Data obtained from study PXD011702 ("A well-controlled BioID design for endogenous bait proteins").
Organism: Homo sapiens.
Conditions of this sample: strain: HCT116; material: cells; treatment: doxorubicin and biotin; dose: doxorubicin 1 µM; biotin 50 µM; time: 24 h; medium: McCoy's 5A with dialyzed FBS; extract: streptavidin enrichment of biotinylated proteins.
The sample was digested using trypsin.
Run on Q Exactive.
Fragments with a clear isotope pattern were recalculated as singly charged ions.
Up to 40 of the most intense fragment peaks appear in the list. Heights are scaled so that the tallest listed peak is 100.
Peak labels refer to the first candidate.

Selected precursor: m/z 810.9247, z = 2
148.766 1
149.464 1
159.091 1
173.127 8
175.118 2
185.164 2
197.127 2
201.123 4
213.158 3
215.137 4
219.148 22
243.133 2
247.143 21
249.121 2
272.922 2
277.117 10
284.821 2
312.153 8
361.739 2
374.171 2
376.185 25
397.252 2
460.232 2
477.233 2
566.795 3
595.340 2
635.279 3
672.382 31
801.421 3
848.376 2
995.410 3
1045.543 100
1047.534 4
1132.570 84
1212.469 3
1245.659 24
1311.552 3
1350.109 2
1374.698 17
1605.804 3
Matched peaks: 175.118 = y1, 672.382 = y5, 801.421 = y6, 1045.543 = y8, 1132.570 = y9, 566.795 = y9(2+), 1245.659 = y10, 1374.698 = y11, 247.143 = b2, 376.185 = b3, 219.148 = a2, 173.127 = int(IS-CO), 197.127 = int(IT-H2O), 201.123 = int(IS), 215.137 = int(IT), 243.133 = int(EI), 249.121 = int(FE-CO), 277.117 = int(FE), 374.171 = int(PFE), 477.233 = int(FEIS), 159.091 = Imm-W
Best match: VFEISPFEPWITR 0.99
PTMs: none | Formula: C79H113N17O20 | Precursor mass error: +0.0 ppm | Matched intensity: 88% | Backbone bonds with an ion: 7 of 12 | From protein: NADH dehydrogenase [ubiquinone] 1 alpha subcomplex subunit 9, mitochondrial (NDUFA9, Q16795) | Protein positions: 304-316 | Taxon: Homo sapiens